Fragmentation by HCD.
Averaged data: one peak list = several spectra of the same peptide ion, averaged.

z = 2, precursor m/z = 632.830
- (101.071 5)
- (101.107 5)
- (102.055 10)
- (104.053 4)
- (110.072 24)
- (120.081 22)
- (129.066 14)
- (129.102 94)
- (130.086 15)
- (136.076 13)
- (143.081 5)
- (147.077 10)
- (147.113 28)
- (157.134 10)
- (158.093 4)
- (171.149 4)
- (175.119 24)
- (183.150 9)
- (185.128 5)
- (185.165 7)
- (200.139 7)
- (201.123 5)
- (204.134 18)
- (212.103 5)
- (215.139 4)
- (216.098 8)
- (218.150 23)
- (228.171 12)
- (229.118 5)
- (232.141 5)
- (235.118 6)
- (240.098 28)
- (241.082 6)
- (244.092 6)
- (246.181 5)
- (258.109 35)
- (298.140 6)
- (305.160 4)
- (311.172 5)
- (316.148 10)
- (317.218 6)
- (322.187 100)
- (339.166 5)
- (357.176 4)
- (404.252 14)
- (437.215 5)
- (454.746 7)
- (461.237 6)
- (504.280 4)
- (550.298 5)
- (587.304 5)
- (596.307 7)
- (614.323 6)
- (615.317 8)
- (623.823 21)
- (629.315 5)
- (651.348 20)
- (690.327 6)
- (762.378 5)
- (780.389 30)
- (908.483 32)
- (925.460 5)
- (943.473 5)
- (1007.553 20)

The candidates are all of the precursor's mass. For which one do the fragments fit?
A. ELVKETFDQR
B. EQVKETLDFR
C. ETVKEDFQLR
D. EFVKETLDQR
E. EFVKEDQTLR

Choice B (EQVKETLDFR).

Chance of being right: 99%
Fragment annotation:
- 101.07: imm(Q)
- 101.11: imm(K)
- 102.06: a1
- 120.08: imm(F)
- 158.09: y1-NH3
- 175.12: y1
- 201.12: internal LD-CO
- 215.14: internal TL
- 228.17: internal VK
- 229.12: internal LD
- 240.10: b2-H2O
- 241.08: b2-NH3
- 258.11: b2
- 305.16: y2-NH3
- 322.19: y2
- 339.17: b3-H2O
- 357.18: b3
- 437.22: y3
- 454.75: y7^2
- 504.28: y8^2
- 550.30: y4
- 596.31: b5-H2O
- 623.82: parent-H2O^2
- 651.35: y5
- 762.38: y6-H2O
- 780.39: y6
- 908.48: y7
- 925.46: b8-H2O
- 943.47: b8
- 1007.55: y8